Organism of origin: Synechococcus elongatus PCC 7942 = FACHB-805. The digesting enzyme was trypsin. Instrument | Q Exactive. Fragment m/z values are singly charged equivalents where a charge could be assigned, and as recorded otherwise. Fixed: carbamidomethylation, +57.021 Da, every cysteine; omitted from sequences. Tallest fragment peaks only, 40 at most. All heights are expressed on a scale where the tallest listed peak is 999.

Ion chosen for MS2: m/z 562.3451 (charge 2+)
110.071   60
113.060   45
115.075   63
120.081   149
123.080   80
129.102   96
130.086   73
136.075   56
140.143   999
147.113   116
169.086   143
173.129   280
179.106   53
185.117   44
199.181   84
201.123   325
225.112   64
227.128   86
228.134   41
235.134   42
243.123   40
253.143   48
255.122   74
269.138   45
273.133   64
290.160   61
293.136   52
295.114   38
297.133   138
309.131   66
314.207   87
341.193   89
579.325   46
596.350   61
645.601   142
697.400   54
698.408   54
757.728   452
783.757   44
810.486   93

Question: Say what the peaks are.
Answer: 110.071 [imm(H)], 129.102 [y1-H2O], 130.086 [y1-NH3], 147.113 [y1], 173.129 [a2], 201.123 [b2], 314.207 [b3], 341.193 [y3], 579.325 [y6-NH3], 596.350 [y6], 697.400 [y7], 810.486 [y8]

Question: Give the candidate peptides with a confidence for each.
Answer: SLILTAIAHGK [secure, 99%]

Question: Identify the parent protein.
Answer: Homoserine dehydrogenase (Synpcc7942_2090, Q31LE9), residues 98 to 108; number of other genes with the same peptide: 1.

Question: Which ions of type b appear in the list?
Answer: b2 and b3.